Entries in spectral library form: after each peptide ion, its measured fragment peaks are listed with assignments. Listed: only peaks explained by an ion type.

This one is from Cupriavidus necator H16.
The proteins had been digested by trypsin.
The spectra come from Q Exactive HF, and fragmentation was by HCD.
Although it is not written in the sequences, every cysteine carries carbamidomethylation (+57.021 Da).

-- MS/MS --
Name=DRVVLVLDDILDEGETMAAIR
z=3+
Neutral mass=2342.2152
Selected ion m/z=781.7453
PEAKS
175.119 17% (y1)
201.123 7% (internal LD-CO)
217.082 3% (internal DE-CO)
229.118 11% (internal LD)
245.077 7% (internal DE)
288.203 9% (y2)
302.098 3% (internal DEG)
344.145 18% (internal LDD)
358.160 3% (internal LDE)
359.240 13% (y3)
398.258 5% (b7²⁺)
430.277 17% (y4)
443.214 4% (internal VLDD)
457.229 5% (internal LDDI)
470.272 7% (b4)
513.284 3% (b9²⁺)
561.318 15% (y5)
583.356 17% (b5)
654.431 4% (a6)
662.365 30% (y6)
682.424 46% (b6)
791.408 16% (y7)
795.508 13% (b7)
830.420 4% (y8-H2O)
848.429 55% (y8)
910.536 12% (b8)
959.460 6% (y9-H2O)
977.472 26% (y9)
1025.562 100% (b9)
1074.489 6% (y10-H2O)
1092.499 61% (y10)
1138.646 41% (b10)
1187.572 3% (y11-H2O)
1205.583 28% (y11)
1223.737 3% (a11)
1251.732 12% (b11)
1366.758 8% (b12)
1495.802 3% (b13)
Confidence: confident

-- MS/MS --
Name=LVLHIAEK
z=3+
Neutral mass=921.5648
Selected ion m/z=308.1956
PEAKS
72.082 26% (immonium V)
84.081 10% (immonium K-NH3)
86.097 100% (immonium L/I)
102.055 2% (immonium E)
110.072 12% (immonium H)
129.102 10% (y1-H2O)
130.086 8% (y1-NH3)
147.113 12% (y1)
185.129 2% (internal IA)
185.165 30% (a2)
213.160 5% (b2)
223.156 7% (internal LH-CO)
251.150 18% (internal LH)
258.145 3% (y2-H2O)
276.155 3% (y2)
299.171 29% (y5²⁺)
322.188 2% (internal HIA)
347.192 10% (y3)
350.219 6% (internal VLH)
355.713 16% (y6²⁺)
364.234 4% (internal LHI)
405.248 6% (y7²⁺)
435.272 1% (internal LHIA)
451.230 4% (internal HIAE)
460.277 12% (y4)
463.303 1% (b4)
597.336 12% (y5)
710.421 2% (y6)
Confidence: confident